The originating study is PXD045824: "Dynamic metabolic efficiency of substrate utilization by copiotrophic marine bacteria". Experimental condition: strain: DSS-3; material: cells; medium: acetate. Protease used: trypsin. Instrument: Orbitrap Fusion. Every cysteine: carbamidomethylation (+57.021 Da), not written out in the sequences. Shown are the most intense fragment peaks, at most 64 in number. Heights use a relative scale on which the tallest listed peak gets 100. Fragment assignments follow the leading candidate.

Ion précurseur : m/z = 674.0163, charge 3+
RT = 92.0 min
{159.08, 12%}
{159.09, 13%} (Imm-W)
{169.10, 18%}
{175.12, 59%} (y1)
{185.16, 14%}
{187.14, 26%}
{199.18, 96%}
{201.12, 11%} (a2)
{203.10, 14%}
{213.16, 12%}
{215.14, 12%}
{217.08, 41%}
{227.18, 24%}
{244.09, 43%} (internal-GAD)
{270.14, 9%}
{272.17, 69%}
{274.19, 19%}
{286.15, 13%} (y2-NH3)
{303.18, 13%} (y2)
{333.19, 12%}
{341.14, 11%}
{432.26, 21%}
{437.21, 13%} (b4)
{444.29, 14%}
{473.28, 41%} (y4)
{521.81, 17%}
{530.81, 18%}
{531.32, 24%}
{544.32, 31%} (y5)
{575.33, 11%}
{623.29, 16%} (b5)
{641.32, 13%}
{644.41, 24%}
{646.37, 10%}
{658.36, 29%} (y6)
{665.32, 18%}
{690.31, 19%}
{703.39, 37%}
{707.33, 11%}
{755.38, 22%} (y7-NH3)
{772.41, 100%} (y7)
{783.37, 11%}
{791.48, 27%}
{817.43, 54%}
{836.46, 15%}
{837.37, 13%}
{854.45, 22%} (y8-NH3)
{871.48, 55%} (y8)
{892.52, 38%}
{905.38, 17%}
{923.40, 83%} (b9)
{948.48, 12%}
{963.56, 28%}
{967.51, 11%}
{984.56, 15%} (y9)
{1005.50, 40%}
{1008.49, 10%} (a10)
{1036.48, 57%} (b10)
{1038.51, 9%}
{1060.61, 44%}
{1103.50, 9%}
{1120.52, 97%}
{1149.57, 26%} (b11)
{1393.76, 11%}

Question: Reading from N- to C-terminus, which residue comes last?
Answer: The residue is arginine (R).

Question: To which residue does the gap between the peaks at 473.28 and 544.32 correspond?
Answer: A difference of 71.04 is observed; it matches alanine (A), residue mass 71.04.

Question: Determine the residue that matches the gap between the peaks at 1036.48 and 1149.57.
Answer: They sit 113.09 apart, and that matches leucine or isoleucine (L/I) (residue mass 113.08).

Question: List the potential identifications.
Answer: EVAHWGGADILVNNAGIQR (near certain)
Looks chimeric with: LIDGMNGAMGIVR/2 at m/z 673.85, with b2 227.18, y2 274.19, y4 444.29, y5 575.33, y6 646.37, y7 703.39, y8 817.43, y9 948.48, y10 1005.50, y11 1120.52